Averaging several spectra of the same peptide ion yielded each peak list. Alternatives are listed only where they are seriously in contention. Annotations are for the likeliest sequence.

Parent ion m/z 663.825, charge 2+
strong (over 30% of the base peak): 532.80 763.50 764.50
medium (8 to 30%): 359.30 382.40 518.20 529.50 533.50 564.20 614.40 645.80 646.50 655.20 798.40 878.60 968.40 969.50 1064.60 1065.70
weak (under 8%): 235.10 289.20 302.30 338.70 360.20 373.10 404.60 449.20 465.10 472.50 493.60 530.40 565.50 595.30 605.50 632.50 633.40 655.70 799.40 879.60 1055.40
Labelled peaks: y3 = 359.30, y4 = 472.50, y5 = 529.50, y7 = 763.50, y7++ = 382.40, y8 = 878.60, y10 = 1064.60, y10++ = 532.80, y11++ = 614.40, b4 = 449.20, b5 = 564.20, b7 = 798.40, b9 = 968.40, b10 = 1055.40, y11-H2O++ = 605.50, b3-H2O = 302.30, a2 = 235.10, a6 = 633.40, parent-H2O++ = 655.20, y3 13C = 360.20, y5 13C = 530.40, y7 13C = 764.50, b7 13C = 799.40, y8 13C = 879.60, b9 13C = 969.50, y10 13C = 1065.70
Interpretation: VYGEDPHGLSPR, probability 99%
Chemical formula: C58H87N17O19
Share of listed intensity explained: 78%
Backbone bonds with an ion: 8 of 11
Protein match: Type I restriction enzyme EcoKI methylase subunit (hsdM, P08957)
Location: 404-415
Organism: Escherichia coli
Residues the ladder does not order: G3-E4, P6-H7, P11-R12

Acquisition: Species sampled: Escherichia coli. Fragmentation = CID. The fragment scans are low resolution (about ±0.5 m/z).